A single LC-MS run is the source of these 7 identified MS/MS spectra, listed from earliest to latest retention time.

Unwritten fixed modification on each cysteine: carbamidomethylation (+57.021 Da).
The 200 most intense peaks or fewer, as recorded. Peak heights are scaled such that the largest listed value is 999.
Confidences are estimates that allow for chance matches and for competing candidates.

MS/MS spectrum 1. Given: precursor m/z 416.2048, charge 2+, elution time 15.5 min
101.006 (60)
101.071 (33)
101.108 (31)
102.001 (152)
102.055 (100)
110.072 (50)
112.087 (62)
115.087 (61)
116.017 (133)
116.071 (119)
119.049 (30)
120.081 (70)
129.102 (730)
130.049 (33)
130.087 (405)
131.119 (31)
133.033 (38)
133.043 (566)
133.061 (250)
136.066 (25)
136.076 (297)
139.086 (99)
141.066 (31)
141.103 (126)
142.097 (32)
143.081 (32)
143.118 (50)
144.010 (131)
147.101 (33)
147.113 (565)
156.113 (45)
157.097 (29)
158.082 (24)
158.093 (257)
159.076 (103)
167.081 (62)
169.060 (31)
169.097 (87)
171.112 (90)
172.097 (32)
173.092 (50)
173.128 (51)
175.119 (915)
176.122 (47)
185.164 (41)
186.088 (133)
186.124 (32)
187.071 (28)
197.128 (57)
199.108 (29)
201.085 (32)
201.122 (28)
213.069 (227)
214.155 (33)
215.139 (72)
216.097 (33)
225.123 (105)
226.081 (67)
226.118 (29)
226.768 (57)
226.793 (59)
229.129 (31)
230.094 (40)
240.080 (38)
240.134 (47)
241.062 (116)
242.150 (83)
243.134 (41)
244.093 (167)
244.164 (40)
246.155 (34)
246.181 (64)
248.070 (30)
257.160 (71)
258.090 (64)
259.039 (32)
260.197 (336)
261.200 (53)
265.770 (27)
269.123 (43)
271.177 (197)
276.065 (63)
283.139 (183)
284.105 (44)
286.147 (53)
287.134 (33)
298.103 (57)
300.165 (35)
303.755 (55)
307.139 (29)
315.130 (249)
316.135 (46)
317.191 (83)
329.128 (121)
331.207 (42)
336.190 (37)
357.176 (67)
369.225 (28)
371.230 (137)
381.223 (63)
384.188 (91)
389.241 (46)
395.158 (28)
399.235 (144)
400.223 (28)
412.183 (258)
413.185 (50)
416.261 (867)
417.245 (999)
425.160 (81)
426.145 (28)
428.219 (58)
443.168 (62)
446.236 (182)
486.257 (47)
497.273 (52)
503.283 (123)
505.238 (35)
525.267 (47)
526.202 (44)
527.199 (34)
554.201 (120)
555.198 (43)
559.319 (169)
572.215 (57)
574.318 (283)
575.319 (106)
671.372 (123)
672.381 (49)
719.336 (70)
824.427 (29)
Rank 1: CPANELK - secure
PTMs: only the fixed ones | Mass error: -0.7 ppm | Bond coverage: 6 of 6 | Neutral mass: 830.395 Da
Interpreted peaks: K immonium at 101.108 | E immonium at 102.055 | y1-H2O+ at 129.102 | y1-NH3+ at 130.087 | a1+ at 133.043 | y1+ at 147.113 | a2+ at 230.094 | b2-H2O+ at 240.080 | b2+ at 258.090 | y2+ at 260.197 | y2+ isotope at 261.200 | internal PAN at 283.139 | internal ANE at 315.130 | internal ANE isotope at 316.135 | b3+ at 329.128 | y6++ at 336.190 | internal NEL at 357.176 | y3-H2O+ at 371.230 | y3+ at 389.241 | internal PANE at 412.183 | internal PANE isotope at 413.185 | b4-H2O+ at 425.160 | b4-NH3+ at 426.145 | b4+ at 443.168 | y4-NH3+ at 486.257 | y4+ at 503.283 | internal PANEL at 525.267 | b5-H2O+ at 554.201 | b5+ at 572.215 | y5+ at 574.318 | y5+ isotope at 575.319 | y6+ at 671.372 | y6+ isotope at 672.381

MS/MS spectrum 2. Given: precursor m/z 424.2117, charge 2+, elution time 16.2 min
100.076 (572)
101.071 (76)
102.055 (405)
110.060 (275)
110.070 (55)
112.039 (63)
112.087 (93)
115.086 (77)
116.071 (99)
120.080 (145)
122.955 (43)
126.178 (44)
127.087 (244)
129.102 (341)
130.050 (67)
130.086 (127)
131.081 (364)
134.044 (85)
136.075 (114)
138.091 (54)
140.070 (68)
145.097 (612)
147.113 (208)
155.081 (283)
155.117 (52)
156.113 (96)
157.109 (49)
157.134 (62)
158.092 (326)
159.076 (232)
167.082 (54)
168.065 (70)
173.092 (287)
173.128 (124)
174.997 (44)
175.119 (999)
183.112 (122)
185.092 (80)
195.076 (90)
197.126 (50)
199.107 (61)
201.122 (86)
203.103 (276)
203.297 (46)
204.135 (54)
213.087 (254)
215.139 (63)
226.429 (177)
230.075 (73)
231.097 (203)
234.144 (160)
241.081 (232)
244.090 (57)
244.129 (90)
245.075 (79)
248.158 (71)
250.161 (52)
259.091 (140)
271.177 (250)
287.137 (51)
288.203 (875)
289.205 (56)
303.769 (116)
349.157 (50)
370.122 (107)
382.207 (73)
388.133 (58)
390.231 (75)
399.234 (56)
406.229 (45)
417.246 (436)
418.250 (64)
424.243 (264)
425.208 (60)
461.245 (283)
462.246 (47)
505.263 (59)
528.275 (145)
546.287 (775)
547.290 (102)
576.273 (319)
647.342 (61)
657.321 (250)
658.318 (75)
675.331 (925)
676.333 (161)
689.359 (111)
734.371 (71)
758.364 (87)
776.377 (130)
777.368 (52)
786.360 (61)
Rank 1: ATEEELR - secure
PTMs: none | Mass error: +0.6 ppm | Bond coverage: 6 of 6 | Neutral mass: 846.409 Da
Interpreted peaks: E immonium at 102.055 | R-NH3 immonium at 112.087 | a2+ at 145.097 | b2-H2O+ at 155.081 | y1-H2O+ at 157.109 | y1-NH3+ at 158.092 | b2+ at 173.092 | y1+ at 175.119 | internal TE-CO at 203.103 | internal TE-H2O at 213.087 | internal TE at 231.097 | internal EE-H2O at 241.081 | internal EE at 259.091 | y2-NH3+ at 271.177 | y2+ at 288.203 | y2+ isotope at 289.205 | internal EEE-H2O at 370.122 | internal EEE at 388.133 | y3-H2O+ at 399.234 | y3+ at 417.246 | y3+ isotope at 418.250 | y4-H2O+ at 528.275 | y4+ at 546.287 | y4+ isotope at 547.290 | y5-H2O+ at 657.321 | y5-H2O+ isotope at 658.318 | y5+ at 675.331 | y5+ isotope at 676.333 | y6-H2O+ at 758.364 | y6+ at 776.377

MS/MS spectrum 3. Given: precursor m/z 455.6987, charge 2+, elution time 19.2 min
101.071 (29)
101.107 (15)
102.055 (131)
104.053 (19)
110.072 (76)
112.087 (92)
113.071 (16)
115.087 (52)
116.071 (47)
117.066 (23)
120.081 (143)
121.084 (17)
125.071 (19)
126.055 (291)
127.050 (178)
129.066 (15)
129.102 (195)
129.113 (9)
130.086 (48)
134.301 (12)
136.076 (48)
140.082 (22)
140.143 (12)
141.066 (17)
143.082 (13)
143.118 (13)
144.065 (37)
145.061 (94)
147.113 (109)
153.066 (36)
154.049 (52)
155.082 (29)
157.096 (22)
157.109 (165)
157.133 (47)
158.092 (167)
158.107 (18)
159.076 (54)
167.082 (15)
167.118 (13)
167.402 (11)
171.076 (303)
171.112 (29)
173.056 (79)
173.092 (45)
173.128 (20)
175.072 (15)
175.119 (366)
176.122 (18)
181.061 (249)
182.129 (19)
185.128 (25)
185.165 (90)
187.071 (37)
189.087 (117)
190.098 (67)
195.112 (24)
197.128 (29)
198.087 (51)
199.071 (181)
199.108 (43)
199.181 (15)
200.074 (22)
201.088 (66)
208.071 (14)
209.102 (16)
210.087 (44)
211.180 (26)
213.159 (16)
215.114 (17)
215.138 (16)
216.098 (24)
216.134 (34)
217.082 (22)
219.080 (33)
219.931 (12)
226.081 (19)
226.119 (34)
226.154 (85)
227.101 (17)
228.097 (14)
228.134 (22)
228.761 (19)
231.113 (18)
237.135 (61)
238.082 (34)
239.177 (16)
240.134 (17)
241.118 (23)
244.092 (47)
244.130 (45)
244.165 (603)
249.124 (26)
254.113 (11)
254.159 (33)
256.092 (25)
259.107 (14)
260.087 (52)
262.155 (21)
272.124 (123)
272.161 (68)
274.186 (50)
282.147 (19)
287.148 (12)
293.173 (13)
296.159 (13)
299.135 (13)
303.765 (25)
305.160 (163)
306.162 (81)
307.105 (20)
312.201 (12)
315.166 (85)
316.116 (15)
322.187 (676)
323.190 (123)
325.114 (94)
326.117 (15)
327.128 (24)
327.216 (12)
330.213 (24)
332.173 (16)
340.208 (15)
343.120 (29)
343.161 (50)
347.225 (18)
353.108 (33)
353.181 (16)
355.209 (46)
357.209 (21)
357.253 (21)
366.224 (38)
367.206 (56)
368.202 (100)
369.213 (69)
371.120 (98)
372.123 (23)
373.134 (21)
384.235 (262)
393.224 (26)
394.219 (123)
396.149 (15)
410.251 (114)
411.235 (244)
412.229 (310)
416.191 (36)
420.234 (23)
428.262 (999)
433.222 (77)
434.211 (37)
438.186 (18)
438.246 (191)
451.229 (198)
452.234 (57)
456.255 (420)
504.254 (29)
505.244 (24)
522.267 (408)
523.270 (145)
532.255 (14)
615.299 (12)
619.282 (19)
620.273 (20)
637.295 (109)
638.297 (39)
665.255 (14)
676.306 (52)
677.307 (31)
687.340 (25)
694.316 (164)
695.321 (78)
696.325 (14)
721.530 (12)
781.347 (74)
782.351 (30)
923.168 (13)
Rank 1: ESGDAEFR - secure
PTMs: none | Mass error: +0.0 ppm | Bond coverage: 7 of 7 | Neutral mass: 909.383 Da
Interpreted peaks: a1+ at 102.055 | R-NH3 immonium at 112.087 | F immonium at 120.081 | F immonium isotope at 121.084 | R immonium at 129.113 | y1-H2O+ at 157.109 | y1-NH3+ at 158.092 | y1+ at 175.119 | y1+ isotope at 176.122 | a2+ at 189.087 | b2-H2O+ at 199.071 | b2-H2O+ isotope at 200.074 | b2+ at 217.082 | internal GDA at 244.092 | b3-H2O+ at 256.092 | internal SGD at 260.087 | y2-NH3+ at 305.160 | internal DAE at 316.116 | y2+ at 322.187 | y2+ isotope at 323.190 | b4-H2O+ at 371.120 | b4-H2O+ isotope at 372.123 | internal GDAE at 373.134 | y3-H2O+ at 433.222 | y3+ at 451.229 | y3+ isotope at 452.234 | y4-H2O+ at 504.254 | y4-NH3+ at 505.244 | y4+ at 522.267 | y4+ isotope at 523.270 | y5-H2O+ at 619.282 | y5-NH3+ at 620.273 | y5+ at 637.295 | y5+ isotope at 638.297 | y6-H2O+ at 676.306 | y6-H2O+ isotope at 677.307 | y6+ at 694.316 | y6+ isotope at 695.321 | y6+ 2nd isotope at 696.325 | y7+ at 781.347 | y7+ isotope at 782.351

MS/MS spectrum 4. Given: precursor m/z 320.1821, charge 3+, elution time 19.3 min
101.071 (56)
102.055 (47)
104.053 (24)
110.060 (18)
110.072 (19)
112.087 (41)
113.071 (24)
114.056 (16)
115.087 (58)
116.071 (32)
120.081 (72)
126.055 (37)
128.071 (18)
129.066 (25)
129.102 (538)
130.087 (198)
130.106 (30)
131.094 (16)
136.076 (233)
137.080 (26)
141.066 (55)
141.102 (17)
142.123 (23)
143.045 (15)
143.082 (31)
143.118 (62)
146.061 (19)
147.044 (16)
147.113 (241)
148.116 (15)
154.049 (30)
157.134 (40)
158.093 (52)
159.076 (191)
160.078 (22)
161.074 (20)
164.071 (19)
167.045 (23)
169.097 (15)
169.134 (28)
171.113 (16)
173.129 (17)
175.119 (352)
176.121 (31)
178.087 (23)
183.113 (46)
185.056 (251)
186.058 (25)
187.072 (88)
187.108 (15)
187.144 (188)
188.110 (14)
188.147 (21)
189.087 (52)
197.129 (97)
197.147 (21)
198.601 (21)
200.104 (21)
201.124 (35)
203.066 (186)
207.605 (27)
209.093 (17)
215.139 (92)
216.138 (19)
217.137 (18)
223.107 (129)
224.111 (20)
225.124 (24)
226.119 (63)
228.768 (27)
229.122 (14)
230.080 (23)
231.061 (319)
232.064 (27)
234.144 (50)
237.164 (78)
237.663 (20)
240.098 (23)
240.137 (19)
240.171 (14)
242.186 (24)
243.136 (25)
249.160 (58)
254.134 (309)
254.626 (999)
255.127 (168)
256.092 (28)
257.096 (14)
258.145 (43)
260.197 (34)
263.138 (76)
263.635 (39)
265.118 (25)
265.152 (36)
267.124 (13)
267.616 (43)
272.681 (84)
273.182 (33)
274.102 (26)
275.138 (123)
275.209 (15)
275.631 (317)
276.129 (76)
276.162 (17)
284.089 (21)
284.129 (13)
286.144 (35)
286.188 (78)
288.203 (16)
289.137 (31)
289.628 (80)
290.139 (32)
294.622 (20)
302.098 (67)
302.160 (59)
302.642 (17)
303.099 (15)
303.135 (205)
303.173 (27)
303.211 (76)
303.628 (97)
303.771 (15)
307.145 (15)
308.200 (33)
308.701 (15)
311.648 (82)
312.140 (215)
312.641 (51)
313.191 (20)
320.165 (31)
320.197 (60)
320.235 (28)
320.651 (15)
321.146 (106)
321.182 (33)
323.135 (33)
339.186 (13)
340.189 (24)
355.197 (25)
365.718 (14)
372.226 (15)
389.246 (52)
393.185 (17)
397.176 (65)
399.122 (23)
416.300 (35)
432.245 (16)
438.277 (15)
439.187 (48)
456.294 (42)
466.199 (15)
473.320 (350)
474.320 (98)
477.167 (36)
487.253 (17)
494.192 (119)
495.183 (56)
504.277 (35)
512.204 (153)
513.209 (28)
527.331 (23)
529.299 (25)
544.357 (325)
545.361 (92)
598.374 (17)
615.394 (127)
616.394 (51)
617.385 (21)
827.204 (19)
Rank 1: LDDAAGLKR - secure
PTMs: none | Mass error: +0.1 ppm | Bond coverage: 7 of 8 | Neutral mass: 957.524 Da
Interpreted peaks: R-NH3 immonium at 112.087 | y1-NH3+ at 158.093 | y1+ at 175.119 | y1+ isotope at 176.121 | a2+ at 201.124 | b2+ at 229.122 | y4++ at 237.164 | y4++ isotope at 237.663 | y5++ at 272.681 | y5++ isotope at 273.182 | y2-NH3+ at 286.188 | y2+ at 303.211 | y6++ at 308.200 | y6++ isotope at 308.701 | y7++ at 365.718 | b4-H2O+ at 397.176 | y3+ at 416.300 | y4-NH3+ at 456.294 | y4+ at 473.320 | y4+ isotope at 474.320 | y5-NH3+ at 527.331 | y5+ at 544.357 | y5+ isotope at 545.361 | y6-NH3+ at 598.374 | y6+ at 615.394 | y6+ isotope at 616.394

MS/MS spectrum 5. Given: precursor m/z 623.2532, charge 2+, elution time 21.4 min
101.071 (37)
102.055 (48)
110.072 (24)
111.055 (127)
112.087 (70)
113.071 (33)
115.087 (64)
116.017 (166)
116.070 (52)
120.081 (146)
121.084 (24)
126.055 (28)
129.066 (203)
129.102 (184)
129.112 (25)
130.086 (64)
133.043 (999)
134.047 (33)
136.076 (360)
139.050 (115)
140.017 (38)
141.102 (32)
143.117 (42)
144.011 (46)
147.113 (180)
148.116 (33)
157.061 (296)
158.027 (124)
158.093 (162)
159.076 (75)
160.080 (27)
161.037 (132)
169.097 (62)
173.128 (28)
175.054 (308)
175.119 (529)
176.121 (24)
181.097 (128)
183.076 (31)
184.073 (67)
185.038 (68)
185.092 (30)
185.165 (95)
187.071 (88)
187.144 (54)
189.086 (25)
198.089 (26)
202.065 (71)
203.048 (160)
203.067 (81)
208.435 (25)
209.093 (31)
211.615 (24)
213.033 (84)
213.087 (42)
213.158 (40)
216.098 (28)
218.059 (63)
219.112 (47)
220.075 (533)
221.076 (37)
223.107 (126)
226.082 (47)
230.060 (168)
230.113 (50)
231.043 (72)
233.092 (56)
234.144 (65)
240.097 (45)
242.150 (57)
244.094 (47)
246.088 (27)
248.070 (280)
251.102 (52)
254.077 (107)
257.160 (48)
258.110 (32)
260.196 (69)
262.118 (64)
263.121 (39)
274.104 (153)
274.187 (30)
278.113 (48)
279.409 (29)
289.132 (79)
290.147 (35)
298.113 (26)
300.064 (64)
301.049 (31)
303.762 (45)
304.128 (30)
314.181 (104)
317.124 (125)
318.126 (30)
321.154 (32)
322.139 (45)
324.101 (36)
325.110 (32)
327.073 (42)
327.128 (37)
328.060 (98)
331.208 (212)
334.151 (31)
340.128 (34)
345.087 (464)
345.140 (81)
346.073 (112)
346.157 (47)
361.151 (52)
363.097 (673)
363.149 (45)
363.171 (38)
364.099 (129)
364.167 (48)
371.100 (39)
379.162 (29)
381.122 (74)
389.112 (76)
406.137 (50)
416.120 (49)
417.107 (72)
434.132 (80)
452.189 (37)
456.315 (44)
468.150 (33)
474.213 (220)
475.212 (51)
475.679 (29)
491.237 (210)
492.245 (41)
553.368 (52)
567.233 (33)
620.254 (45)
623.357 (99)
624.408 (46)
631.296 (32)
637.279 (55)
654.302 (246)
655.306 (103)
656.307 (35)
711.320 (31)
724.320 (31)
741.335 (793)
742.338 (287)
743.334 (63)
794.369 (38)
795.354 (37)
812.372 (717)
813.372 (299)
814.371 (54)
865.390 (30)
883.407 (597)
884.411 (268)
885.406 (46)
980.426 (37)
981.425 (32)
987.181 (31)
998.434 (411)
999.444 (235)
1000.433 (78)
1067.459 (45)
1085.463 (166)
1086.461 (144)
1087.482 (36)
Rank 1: CSDAASYCGVR - secure
PTMs: only the fixed ones | Mass error: +0.4 ppm | Bond coverage: 10 of 10 | Neutral mass: 1244.492 Da
Interpreted peaks: R-NH3 immonium at 112.087 | R immonium at 129.112 | a1+ at 133.043 | a1+ isotope at 134.047 | Y immonium at 136.076 | y1-NH3+ at 158.093 | internal AS at 159.076 | y1+ at 175.119 | y1+ isotope at 176.121 | internal DA at 187.071 | internal SD at 203.067 | internal CG at 218.059 | a2+ at 220.075 | a2+ isotope at 221.076 | internal SY-CO at 223.107 | b2-H2O+ at 230.060 | internal AAS at 230.113 | internal SY-H2O at 233.092 | b2+ at 248.070 | internal SY at 251.102 | y2-NH3+ at 257.160 | internal DAA at 258.110 | internal SDA at 274.104 | y2+ at 274.187 | internal ASY-H2O at 304.128 | y3-NH3+ at 314.181 | internal ASY at 322.139 | internal YC at 324.101 | y3+ at 331.208 | b3-H2O+ at 345.087 | internal SDAA at 345.140 | b3+ at 363.097 | b3+ isotope at 364.099 | internal YCG at 381.122 | a4+ at 406.137 | b4-H2O+ at 416.120 | b4+ at 434.132 | internal SYCG at 468.150 | y4-NH3+ at 474.213 | y4-NH3+ isotope at 475.212 | y4+ at 491.237 | y5-NH3+ at 637.279 | y5+ at 654.302 | y5+ isotope at 655.306 | y5+ 2nd isotope at 656.307 | y6+ at 741.335 | y6+ isotope at 742.338 | y7+ at 812.372 | y7+ isotope at 813.372 | y7+ 2nd isotope at 814.371 | y8-H2O+ at 865.390 | y8+ at 883.407 | y8+ isotope at 884.411 | y9-H2O+ at 980.426 | y9-H2O+ isotope at 981.425 | y9+ at 998.434 | y9+ isotope at 999.444 | y10-H2O+ at 1067.459 | y10+ at 1085.463 | y10+ isotope at 1086.461

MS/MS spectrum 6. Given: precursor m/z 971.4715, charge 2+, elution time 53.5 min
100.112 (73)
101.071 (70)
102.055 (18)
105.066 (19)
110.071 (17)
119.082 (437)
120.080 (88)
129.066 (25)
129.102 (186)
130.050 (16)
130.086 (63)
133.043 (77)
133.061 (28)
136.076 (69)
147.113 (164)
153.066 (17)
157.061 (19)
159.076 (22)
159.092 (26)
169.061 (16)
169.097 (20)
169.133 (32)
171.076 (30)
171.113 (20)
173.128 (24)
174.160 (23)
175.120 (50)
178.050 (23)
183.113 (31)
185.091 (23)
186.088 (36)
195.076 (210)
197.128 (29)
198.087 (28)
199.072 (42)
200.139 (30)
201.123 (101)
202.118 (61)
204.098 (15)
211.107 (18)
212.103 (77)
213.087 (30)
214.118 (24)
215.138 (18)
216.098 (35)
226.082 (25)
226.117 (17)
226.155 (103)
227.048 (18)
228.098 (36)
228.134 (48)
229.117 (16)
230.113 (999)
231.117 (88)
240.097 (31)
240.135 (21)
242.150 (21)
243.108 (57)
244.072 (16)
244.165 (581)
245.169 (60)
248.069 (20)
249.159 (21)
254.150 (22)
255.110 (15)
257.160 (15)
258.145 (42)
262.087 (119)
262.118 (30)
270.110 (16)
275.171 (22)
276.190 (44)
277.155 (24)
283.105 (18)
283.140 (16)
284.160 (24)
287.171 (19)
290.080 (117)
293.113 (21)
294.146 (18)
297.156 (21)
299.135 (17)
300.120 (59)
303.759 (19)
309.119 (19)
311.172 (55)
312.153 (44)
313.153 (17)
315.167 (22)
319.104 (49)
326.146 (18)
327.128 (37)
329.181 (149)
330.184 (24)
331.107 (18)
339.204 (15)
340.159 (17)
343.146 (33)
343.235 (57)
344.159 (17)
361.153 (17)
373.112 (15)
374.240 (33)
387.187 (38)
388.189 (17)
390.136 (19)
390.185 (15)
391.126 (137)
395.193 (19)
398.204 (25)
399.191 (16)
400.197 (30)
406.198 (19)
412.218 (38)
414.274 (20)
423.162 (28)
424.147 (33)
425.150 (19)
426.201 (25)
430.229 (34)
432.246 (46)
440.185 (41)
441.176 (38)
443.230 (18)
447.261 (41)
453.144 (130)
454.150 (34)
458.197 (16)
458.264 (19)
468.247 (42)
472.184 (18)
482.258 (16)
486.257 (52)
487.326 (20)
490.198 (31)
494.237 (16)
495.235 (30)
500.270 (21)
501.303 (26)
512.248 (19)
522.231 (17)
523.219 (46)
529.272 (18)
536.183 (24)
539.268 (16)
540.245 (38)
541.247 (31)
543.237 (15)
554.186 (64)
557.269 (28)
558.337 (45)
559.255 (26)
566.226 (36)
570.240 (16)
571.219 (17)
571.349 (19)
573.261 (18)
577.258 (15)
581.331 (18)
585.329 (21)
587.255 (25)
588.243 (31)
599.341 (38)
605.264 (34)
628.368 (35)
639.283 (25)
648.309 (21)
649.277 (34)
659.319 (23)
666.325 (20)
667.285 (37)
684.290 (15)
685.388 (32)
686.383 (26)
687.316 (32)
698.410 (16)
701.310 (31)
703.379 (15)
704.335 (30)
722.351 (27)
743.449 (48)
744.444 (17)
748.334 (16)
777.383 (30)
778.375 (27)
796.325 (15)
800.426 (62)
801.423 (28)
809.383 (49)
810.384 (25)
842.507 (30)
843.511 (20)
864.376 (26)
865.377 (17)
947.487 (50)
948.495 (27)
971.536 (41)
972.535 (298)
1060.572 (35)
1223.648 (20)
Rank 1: TQVTCEYLFNQGSAVPK - secure
PTMs: only the fixed ones | Mass error: -0.9 ppm | Bond coverage: 13 of 16 | Neutral mass: 1940.928 Da
Interpreted peaks: Q immonium at 101.071 | E immonium at 102.055 | F immonium at 120.080 | y1-H2O+ at 129.102 | y1-NH3+ at 130.086 | C(cam) immonium at 133.043 | Y immonium at 136.076 | y1+ at 147.113 | internal GSA-H2O at 198.087 | a2+ at 202.118 | b2-H2O+ at 212.103 | b2-NH3+ at 213.087 | internal GSA at 216.098 | y2-H2O+ at 226.155 | b2+ at 230.113 | b2+ isotope at 231.117 | internal SAV-H2O at 240.135 | y2+ at 244.165 | y2+ isotope at 245.169 | internal SAV at 258.145 | b3-H2O+ at 311.172 | b3-NH3+ at 312.153 | internal GSAV at 315.167 | b3+ at 329.181 | b3+ isotope at 330.184 | internal VTC-H2O at 343.146 | y3+ at 343.235 | internal QGSA at 344.159 | internal VTC at 361.153 | internal EYL-H2O at 388.189 | internal TCE at 391.126 | internal EYL at 406.198 | b4-H2O+ at 412.218 | y4+ at 414.274 | b4+ at 430.229 | internal CEY at 453.144 | internal CEY isotope at 454.150 | internal VTCE at 490.198 | y5+ at 501.303 | internal CEYL at 566.226 | y7+ at 686.383 | y8+ at 800.426 | y8+ isotope at 801.423 | y9+ at 947.487 | y9+ isotope at 948.495 | y10+ at 1060.572 | y11+ at 1223.648

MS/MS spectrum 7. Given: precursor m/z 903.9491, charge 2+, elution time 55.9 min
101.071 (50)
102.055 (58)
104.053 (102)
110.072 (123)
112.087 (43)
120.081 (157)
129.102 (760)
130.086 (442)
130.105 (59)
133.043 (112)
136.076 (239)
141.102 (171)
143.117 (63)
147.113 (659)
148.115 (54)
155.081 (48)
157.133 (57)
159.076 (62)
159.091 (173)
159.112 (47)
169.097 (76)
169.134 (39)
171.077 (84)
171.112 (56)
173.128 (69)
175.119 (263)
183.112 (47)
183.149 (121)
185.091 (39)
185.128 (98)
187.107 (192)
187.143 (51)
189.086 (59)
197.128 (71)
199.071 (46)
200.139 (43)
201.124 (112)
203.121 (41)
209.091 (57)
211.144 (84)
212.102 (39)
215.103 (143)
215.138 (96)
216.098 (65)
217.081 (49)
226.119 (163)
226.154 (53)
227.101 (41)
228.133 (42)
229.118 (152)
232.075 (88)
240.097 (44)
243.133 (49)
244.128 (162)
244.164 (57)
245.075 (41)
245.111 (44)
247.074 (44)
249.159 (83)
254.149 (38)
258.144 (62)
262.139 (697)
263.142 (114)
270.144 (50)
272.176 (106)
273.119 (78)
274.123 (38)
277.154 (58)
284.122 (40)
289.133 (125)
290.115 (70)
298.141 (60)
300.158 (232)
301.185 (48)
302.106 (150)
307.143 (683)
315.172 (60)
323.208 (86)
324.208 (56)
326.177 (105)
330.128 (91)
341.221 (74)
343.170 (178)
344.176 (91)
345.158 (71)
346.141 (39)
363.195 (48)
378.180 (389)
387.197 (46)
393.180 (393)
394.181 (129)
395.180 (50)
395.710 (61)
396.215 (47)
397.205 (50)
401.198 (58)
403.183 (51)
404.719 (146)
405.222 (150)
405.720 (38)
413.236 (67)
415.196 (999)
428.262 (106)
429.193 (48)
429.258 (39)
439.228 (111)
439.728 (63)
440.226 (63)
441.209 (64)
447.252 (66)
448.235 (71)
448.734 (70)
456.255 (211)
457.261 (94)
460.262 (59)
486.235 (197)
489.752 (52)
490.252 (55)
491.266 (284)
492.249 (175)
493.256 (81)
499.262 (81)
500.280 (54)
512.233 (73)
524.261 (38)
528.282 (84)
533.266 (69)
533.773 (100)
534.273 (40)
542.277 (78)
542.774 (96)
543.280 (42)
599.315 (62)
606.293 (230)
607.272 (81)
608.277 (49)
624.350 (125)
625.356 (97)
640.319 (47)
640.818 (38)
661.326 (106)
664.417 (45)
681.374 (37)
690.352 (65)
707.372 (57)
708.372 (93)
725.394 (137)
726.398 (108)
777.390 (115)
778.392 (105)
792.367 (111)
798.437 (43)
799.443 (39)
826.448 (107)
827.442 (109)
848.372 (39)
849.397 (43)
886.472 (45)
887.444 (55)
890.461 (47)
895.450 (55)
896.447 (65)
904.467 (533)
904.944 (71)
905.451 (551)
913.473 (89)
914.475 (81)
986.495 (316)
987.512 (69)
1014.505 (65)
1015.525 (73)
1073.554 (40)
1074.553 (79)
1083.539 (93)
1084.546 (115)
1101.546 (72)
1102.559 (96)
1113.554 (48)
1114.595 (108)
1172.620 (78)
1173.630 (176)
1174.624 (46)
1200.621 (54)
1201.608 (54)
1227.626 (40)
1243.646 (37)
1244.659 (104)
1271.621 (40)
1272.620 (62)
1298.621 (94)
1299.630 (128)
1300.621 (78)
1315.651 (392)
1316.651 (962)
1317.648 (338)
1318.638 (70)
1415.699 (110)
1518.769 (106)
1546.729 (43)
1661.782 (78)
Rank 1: RGELPATTSTSVDVMDK - secure
PTMs: none | Mass error: +0.4 ppm | Bond coverage: 13 of 16 | Neutral mass: 1805.884 Da
Interpreted peaks: E immonium at 102.055 | M immonium at 104.053 | R-NH3 immonium at 112.087 | y1-H2O+ at 129.102 | y1-NH3+ at 130.086 | y1-H2O+ isotope at 130.105 | y1+ at 147.113 | y1+ isotope at 148.115 | y2-H2O+ at 244.128 | y2-NH3+ at 245.111 | y2+ at 262.139 | y2+ isotope at 263.142 | internal PAT at 270.144 | a3+ at 315.172 | b3+ at 343.170 | b3+ isotope at 344.176 | internal DVM at 346.141 | y3+ at 393.180 | y3+ isotope at 394.181 | internal GELP at 397.205 | internal TSVD at 403.183 | b8-H2O++ at 404.719 | b8-H2O++ isotope at 405.222 | b8-H2O++ 2nd isotope at 405.720 | a4+ at 428.262 | b4-NH3+ at 439.228 | b4-NH3+ isotope at 440.226 | b9-H2O++ at 448.235 | b9-H2O++ isotope at 448.734 | b4+ at 456.255 | b4+ isotope at 457.261 | y4+ at 492.249 | y4+ isotope at 493.256 | b11-H2O++ at 542.277 | b11-NH3++ at 542.774 | b11-NH3++ isotope at 543.280 | y5+ at 607.272 | y5+ isotope at 608.277 | b6+ at 624.350 | b6+ isotope at 625.356 | b7-H2O+ at 707.372 | b7-NH3+ at 708.372 | b7+ at 725.394 | b7+ isotope at 726.398 | b8+ at 826.448 | p-NH3++ at 895.450 | b9-NH3+ at 896.447 | b9+ at 913.473 | b9+ isotope at 914.475 | b10+ at 1014.505 | a11+ at 1073.554 | b11-H2O+ at 1083.539 | b11-H2O+ isotope at 1084.546 | b11+ at 1101.546 | a12+ at 1172.620 | b12+ at 1200.621 | b13-NH3+ at 1298.621 | b13-NH3+ isotope at 1299.630 | b13+ at 1315.651

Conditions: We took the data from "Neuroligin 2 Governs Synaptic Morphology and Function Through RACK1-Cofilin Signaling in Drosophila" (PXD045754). Source species: Drosophila melanogaster. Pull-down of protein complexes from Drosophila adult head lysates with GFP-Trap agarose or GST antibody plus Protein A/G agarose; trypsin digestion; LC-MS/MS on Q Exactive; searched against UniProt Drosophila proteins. Recorded for this sample: extract: affinity pull-down. Protein digestion was performed with trypsin. The instrument in this experiment was Q Exactive; ions were fragmented by HCD.